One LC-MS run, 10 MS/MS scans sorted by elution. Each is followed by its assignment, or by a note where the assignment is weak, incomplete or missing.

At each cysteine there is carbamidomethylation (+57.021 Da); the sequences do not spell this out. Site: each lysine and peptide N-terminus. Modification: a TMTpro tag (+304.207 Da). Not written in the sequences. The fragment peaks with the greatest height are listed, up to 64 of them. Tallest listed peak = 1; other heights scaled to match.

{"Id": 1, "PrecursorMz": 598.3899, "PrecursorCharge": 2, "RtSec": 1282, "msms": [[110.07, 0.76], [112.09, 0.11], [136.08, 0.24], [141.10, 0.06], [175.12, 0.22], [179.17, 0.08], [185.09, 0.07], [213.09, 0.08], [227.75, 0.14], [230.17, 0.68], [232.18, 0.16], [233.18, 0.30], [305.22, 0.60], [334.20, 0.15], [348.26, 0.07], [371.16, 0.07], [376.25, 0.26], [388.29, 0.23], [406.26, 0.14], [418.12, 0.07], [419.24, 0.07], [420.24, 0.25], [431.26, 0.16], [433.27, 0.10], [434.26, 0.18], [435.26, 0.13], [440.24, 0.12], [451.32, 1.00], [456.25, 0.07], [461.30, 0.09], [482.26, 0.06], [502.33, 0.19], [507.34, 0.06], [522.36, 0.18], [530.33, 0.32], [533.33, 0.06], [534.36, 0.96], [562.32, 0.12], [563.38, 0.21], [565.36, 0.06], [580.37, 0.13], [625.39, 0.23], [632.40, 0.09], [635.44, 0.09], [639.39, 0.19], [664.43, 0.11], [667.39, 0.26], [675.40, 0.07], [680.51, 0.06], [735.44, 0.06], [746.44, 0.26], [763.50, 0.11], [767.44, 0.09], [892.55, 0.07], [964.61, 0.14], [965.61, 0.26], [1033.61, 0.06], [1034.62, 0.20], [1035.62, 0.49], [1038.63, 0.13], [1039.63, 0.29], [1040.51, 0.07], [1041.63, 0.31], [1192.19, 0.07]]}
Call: unknown

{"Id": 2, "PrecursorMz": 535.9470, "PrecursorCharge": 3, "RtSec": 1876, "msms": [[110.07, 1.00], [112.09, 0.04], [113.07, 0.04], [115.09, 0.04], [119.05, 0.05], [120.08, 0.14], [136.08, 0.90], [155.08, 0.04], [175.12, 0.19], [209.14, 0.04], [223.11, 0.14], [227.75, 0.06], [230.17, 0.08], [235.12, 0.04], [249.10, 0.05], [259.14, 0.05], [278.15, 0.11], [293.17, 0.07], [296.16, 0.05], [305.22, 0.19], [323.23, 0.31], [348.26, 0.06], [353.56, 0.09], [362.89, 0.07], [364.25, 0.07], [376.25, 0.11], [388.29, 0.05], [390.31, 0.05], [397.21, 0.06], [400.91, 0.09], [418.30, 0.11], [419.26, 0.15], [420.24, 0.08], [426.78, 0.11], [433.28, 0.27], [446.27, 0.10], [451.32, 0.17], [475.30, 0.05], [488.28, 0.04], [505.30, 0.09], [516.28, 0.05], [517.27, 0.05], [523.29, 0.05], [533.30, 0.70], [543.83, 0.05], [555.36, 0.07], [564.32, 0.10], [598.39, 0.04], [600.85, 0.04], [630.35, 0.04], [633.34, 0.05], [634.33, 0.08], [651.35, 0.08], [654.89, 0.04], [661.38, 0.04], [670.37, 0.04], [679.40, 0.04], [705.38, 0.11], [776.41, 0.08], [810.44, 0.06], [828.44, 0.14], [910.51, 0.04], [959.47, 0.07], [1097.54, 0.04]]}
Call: no peptide assigned

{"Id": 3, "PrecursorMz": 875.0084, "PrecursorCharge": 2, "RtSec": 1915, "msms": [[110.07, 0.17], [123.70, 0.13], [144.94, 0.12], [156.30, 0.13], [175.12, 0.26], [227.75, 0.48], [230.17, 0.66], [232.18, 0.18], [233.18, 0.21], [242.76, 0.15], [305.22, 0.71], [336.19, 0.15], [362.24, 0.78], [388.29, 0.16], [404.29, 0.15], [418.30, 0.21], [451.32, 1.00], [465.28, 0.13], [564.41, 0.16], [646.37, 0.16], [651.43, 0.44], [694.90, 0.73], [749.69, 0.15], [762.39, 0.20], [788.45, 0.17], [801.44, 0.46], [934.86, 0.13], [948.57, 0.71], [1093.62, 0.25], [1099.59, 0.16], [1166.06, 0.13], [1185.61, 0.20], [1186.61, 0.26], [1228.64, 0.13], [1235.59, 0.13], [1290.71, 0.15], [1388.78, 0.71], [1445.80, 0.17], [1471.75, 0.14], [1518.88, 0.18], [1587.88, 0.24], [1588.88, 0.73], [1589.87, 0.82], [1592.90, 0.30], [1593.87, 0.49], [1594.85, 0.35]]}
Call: GPPTGSPAESIK
Confidence in the match: 90%
Precursor error: +3.3 ppm | Explained intensity: 32%
What each peak is: 305.22 -> whole tag, 362.24 -> b1, 451.32 -> y1, 564.41 -> y2, 651.43 -> y3, 801.44 -> b6, 948.57 -> y6, 1185.61 -> b10, 1186.61 -> b10 iso1

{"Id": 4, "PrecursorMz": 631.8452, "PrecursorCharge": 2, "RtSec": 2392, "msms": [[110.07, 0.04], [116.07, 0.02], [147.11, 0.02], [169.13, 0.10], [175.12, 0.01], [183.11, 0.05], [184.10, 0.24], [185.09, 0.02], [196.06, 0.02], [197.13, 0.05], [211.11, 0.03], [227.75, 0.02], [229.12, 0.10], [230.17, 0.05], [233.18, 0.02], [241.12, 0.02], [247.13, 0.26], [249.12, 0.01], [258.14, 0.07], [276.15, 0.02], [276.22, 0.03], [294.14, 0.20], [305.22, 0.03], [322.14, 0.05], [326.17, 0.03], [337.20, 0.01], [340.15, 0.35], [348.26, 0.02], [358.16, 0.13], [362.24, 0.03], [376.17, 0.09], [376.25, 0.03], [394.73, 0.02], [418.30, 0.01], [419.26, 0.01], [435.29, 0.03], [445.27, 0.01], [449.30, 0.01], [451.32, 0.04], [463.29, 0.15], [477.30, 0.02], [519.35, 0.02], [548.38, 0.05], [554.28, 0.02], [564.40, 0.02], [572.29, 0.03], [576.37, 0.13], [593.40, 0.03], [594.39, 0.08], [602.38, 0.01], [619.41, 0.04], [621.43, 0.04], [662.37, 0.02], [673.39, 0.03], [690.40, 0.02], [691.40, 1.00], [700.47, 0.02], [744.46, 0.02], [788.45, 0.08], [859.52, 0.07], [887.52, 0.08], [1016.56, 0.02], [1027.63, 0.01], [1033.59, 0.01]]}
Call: ATVDPGGWR
Confidence in the match: 50%
What each peak is: 175.12 -> y1, 305.22 -> whole tag, 348.26 -> a1, 376.25 -> b1, 449.30 -> a2, 477.30 -> b2, 548.38 -> a3, 572.29 -> y5, 576.37 -> b3, 673.39 -> b4-H2O, 691.40 -> b4, 788.45 -> b5

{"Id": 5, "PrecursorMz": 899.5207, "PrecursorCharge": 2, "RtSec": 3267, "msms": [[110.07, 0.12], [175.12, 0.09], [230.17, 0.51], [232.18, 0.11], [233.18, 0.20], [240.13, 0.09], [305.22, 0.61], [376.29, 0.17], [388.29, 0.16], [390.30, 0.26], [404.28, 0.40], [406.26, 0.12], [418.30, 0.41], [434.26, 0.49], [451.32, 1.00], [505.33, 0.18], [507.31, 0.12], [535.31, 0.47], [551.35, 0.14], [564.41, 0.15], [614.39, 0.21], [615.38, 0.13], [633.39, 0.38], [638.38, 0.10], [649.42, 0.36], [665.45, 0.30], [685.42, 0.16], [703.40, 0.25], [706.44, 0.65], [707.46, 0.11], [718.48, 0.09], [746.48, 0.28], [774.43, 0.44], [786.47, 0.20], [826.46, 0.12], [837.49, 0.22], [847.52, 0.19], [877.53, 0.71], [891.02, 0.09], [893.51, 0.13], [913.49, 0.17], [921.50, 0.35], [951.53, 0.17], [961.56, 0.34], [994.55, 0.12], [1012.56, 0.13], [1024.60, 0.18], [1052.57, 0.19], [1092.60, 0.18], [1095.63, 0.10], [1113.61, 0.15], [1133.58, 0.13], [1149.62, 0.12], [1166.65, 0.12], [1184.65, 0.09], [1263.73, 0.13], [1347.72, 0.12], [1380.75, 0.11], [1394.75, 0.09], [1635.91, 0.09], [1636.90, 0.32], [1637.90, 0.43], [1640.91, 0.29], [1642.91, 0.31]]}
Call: VFSSTSVTAYK
Confidence in the match: 98%
Precursor error: +5.5 ppm | Explained intensity: 30%
What each peak is: 305.22 -> whole tag, 376.29 -> a1, 404.28 -> b1, 434.26 -> y5-H2O^2, 451.32 -> y1, 551.35 -> b2, 614.39 -> y2, 638.38 -> b3, 685.42 -> y3, 786.47 -> y4, 826.46 -> b5, 913.49 -> b6, 994.55 -> b7-H2O, 1012.56 -> b7, 1113.61 -> b8, 1166.65 -> b9-H2O, 1184.65 -> b9, 1347.72 -> b10, 1394.75 -> y10

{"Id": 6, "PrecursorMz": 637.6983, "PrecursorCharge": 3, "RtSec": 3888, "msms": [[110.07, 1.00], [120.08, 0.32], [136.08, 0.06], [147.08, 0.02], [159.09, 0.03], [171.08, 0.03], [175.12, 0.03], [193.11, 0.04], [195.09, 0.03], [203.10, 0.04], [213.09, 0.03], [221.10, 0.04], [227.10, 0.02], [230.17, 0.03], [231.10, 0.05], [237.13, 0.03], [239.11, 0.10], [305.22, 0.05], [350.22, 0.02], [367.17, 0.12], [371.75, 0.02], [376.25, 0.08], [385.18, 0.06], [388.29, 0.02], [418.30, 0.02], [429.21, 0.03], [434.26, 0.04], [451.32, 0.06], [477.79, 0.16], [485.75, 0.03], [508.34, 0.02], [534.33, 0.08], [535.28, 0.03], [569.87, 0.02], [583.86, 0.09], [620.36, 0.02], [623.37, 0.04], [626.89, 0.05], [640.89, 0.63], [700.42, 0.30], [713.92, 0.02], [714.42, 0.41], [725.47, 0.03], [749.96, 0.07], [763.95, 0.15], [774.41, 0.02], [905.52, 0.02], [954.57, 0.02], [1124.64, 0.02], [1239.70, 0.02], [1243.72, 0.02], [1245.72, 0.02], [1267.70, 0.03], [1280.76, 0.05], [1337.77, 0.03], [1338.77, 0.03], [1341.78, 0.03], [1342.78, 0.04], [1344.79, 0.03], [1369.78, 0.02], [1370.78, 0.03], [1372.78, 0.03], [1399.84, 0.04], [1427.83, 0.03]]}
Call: none found

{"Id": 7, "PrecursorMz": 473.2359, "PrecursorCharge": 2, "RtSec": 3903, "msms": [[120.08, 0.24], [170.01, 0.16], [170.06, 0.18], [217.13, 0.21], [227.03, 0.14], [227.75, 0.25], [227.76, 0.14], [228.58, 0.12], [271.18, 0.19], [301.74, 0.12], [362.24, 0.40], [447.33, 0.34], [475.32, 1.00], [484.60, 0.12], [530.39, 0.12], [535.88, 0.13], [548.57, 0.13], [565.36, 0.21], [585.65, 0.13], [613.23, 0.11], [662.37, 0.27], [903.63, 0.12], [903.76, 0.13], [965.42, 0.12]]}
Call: no reliable match

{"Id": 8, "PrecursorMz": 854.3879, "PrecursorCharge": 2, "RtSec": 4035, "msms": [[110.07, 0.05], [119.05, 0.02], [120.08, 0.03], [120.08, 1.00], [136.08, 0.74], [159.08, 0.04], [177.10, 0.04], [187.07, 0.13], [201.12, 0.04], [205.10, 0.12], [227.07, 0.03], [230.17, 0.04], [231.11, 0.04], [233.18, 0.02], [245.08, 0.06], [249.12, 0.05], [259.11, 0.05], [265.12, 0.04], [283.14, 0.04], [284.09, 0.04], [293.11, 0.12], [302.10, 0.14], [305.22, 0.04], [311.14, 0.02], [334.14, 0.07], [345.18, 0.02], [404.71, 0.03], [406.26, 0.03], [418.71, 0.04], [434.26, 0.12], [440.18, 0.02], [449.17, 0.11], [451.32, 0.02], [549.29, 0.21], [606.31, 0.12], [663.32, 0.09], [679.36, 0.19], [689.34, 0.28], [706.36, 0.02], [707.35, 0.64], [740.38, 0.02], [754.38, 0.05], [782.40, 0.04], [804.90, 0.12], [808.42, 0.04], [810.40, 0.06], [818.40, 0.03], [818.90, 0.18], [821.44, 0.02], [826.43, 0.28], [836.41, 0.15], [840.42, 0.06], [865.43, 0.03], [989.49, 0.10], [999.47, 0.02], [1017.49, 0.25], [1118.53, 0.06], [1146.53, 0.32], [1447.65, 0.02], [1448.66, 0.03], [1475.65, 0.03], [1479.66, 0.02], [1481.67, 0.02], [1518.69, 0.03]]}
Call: no confident match

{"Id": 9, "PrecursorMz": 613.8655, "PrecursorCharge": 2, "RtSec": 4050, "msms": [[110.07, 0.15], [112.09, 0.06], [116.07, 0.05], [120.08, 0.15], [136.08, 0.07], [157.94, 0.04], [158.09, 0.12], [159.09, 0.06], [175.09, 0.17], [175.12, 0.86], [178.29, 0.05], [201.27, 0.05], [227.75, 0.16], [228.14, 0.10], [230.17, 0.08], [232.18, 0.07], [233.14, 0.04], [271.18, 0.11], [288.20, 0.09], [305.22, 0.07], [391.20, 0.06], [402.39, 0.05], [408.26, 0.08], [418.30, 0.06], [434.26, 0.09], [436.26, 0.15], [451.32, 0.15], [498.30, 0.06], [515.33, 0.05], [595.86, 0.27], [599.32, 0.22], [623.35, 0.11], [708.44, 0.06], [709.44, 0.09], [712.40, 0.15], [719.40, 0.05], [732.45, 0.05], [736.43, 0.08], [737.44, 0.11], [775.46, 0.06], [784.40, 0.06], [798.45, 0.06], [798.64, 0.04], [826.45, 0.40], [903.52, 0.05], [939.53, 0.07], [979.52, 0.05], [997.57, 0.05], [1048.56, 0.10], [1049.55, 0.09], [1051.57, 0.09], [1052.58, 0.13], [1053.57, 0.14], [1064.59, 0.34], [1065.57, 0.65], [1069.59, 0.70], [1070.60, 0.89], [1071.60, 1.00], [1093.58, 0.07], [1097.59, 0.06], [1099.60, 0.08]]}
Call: MYLNILR
Confidence in the match: 90%
Precursor error: -1.1 ppm | Explained intensity: 28%
What each peak is: 112.09 -> R-NH3 immonium, 136.08 -> Y immonium, 158.09 -> y1-NH3, 175.12 -> y1, 271.18 -> y2-NH3, 288.20 -> y2, 305.22 -> whole tag, 391.20 -> internal YLN, 408.26 -> a1, 436.26 -> b1, 498.30 -> y4-NH3, 515.33 -> y4, 599.32 -> b2, 712.40 -> b3, 798.45 -> a4, 826.45 -> b4, 939.53 -> b5

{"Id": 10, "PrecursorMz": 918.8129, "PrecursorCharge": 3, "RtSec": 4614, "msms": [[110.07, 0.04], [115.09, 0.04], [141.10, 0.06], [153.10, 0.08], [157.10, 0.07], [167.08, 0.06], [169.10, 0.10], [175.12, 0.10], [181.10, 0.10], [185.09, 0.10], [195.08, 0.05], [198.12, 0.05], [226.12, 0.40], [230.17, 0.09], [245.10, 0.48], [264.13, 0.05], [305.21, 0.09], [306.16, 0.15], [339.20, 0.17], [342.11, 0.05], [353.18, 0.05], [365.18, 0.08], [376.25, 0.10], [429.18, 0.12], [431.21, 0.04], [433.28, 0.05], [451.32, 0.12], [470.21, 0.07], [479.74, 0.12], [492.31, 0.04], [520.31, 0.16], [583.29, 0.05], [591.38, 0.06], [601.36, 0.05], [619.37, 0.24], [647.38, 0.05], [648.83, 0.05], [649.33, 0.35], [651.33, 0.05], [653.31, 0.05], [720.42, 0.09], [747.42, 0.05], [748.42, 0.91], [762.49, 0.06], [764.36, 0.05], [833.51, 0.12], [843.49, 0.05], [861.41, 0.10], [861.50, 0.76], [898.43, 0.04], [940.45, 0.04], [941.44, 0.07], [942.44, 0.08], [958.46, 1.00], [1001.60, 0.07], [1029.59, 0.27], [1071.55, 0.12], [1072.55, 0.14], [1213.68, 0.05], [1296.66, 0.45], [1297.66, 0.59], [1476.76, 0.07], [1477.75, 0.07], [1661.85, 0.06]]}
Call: none found

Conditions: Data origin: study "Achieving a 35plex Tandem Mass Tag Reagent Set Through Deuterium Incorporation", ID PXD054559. The sample was prepared from Homo sapiens. Conditions of this sample: material: cells. The digesting enzyme was trypsin. The experiment used HCD for fragmentation.